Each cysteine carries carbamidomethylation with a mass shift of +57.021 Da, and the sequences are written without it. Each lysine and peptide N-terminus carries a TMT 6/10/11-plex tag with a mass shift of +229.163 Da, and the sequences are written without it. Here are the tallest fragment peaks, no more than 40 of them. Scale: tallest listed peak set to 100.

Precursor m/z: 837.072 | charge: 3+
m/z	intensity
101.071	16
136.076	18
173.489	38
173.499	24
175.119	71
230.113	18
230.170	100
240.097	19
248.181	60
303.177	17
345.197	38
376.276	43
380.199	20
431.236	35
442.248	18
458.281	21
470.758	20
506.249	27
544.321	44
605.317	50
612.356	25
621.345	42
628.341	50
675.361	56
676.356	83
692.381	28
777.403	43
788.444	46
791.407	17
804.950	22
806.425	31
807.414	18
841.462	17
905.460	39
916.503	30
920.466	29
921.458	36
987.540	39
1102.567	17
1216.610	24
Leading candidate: EM[+15.9949]VATQQEMNDAQLMLQQR
Certainty: confident
Other contenders: none close
PTMs: oxidation on M2
Elemental formula: C99[13C]4H174N29[15N]O36S3
Explained intensity: 59%
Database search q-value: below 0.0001
Species: Sus scrofa
Observed mass: 2508.194 Da
Explained peaks: 230.170 -> whole tag, 676.356 -> b4, 175.119 -> y1, 675.361 -> y5, 605.317 -> b3, 788.444 -> y6, 544.321 -> y4, 777.403 -> b5, 987.540 -> y8, 905.460 -> b6, 431.236 -> y3, 916.503 -> y7, 506.249 -> b2, 612.356 -> b4-CH4SO, 1216.610 -> y10, 442.248 -> b2-CH4SO, 230.113 -> internal TQ, 841.462 -> b6-CH4SO, 303.177 -> y2, 1102.567 -> y9, 101.071 -> immonium Q

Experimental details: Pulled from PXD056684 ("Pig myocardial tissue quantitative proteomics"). Origin (species): Sus scrofa domesticus. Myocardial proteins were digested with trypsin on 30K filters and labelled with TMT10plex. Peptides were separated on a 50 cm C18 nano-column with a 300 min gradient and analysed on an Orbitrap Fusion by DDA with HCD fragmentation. The sample: strain: Large White; material: myocardial tissue. The peptides result from digestion with trypsin. Instrument used: Orbitrap Fusion. Fragmentation used: HCD.